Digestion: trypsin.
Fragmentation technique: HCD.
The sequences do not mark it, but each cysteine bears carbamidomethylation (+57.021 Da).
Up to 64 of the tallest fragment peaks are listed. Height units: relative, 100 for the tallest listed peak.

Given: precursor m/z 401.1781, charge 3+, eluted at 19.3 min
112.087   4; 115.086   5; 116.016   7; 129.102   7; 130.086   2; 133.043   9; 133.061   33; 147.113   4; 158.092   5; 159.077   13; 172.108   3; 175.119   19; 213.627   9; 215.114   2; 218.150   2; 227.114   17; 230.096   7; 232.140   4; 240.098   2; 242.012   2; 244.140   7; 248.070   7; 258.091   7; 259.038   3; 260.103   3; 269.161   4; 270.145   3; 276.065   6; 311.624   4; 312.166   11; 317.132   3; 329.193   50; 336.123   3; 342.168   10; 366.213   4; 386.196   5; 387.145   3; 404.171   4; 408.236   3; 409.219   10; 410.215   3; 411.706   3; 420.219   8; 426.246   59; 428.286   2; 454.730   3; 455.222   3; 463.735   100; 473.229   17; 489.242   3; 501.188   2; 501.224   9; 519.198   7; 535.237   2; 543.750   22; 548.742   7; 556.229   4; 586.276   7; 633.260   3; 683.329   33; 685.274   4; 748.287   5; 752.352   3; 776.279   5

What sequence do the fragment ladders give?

Precursor m/z 401.1781, charge 3+, neutral mass 1200.512 Da.

Starting from water plus a proton (19.018), the y series reads from the C-terminus:
y1 175.119: +156.101 = R
y2 232.140: +57.021 = G
y3 329.193: +97.053 = P
y4 426.246: +97.053 = P
y5 586.276: +160.030 = C(+57.02)
y6 683.329: +97.053 = P
The last y ion falls 518.19 short of MH+, which corresponds to a stretch of undetermined residues

b series read N-terminus first; origin at a proton (1.007):
b2 276.065: +275.058 = possibly C(+57.02) + D (order not shown)
b4 519.198: +243.133 = possibly D + K, or R + S (order not shown)
b6 776.279: +257.081 = possibly C(+57.02) + P (order not shown)

These steps get as far as {275.058}{243.133}PCPPGR, leaving the gaps open.

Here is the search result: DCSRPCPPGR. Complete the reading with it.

275.058 Da is DC[+57.0215], whose residues add up to 275.058.
243.133 Da is SR, whose residues add up to 243.133.
The whole peptide comes to 1200.513 Da, against 1200.512 measured.

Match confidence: high, 99%
Fragment annotation:
  112.087 imm. R-NH3
  133.043 imm. C(cam)
  158.092 y(1)-NH3
  175.119 y(1)
  213.627 y(4)^2
  215.114 y(2)-NH3
  230.096 PC-CO internal
  232.140 y(2)
  244.140 SR internal
  248.070 a(2)
  258.091 PC internal
  260.103 b(4)^2
  276.065 b(2)
  312.166 y(3)-NH3
  329.193 y(3)
  342.168 y(6)^2
  404.171 CSR internal
  408.236 y(4)-H2O
  409.219 y(4)-NH3
  411.706 y(7)-NH3^2
  420.219 y(7)^2
  426.246 y(4)
  454.730 y(8)-H2O^2
  455.222 y(8)-NH3^2
  463.735 y(8)^2
  501.188 b(4)-H2O
  501.224 CSRP internal
  519.198 b(4)
  535.237 y(9)-NH3^2
  543.750 y(9)^2
  586.276 y(5)
  683.329 y(6)
  748.287 a(6)
  776.279 b(6)